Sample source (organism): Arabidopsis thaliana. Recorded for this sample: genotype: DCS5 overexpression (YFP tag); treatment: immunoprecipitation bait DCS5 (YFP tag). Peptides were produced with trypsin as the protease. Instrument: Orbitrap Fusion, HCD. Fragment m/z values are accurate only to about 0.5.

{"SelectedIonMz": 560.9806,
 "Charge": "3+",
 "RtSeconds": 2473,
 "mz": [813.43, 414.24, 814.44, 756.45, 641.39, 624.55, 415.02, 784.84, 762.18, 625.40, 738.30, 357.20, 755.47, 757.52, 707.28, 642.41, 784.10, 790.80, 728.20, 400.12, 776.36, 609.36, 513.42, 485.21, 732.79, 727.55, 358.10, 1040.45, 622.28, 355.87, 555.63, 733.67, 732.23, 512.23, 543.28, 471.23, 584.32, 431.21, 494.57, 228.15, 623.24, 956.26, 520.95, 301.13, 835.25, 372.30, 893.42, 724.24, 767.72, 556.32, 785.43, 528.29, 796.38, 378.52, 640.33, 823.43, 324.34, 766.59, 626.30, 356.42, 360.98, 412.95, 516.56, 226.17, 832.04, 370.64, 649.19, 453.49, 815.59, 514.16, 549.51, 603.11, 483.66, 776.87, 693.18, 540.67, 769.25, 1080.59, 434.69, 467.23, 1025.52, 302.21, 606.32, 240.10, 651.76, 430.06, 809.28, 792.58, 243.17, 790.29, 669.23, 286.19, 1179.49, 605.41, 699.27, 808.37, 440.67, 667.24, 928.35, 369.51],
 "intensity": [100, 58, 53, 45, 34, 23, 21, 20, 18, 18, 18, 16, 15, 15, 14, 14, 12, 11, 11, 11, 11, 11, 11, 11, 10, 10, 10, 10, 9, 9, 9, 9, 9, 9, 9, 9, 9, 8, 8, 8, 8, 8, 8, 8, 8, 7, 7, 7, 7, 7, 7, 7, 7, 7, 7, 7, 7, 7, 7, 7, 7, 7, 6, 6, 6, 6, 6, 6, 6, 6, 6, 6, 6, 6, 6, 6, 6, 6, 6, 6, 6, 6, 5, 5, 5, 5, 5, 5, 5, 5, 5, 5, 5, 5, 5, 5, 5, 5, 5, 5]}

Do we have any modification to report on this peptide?
No, nothing to report.

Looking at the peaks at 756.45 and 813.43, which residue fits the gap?
Subtraction gives 56.98, which matches the residue mass of glycine (G) (57.02).

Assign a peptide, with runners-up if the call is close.
INKEVGNLGDQVGPIK
Confidence: 0.99

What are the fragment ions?
357.20 (y3) | 414.24 (y4) | 513.42 (y5) | 756.45 (y7) | 813.43 (y8) | 727.55 (y14 2+) | 784.84 (y15 2+) | 228.15 (b2) | 485.21 (b4) | 584.32 (b5) | 755.47 (b7) | 467.23 (b4-H2O) | 641.39 (y6 or b6) | 738.30 (b7-NH3 or y7-H2O) | 1040.45 (b10 or y10) | 757.52 (y7 isotope) | 814.44 (y8 isotope)

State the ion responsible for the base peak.
Peak at m/z 813.43, assigned y8: the last 8 residues (GDQVGPIK), charge 1+.

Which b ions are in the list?
b2, b4, b5 and b7.

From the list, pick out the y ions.
y3, y4, y5, y7, y8, y14 and y15.

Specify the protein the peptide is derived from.
Probable pre-mRNA-splicing factor ATP-dependent RNA helicase DEAH2 (At3g62310, Q9LZQ9), residues 295 to 310; the same sequence is also encoded elsewhere (other genes: 2).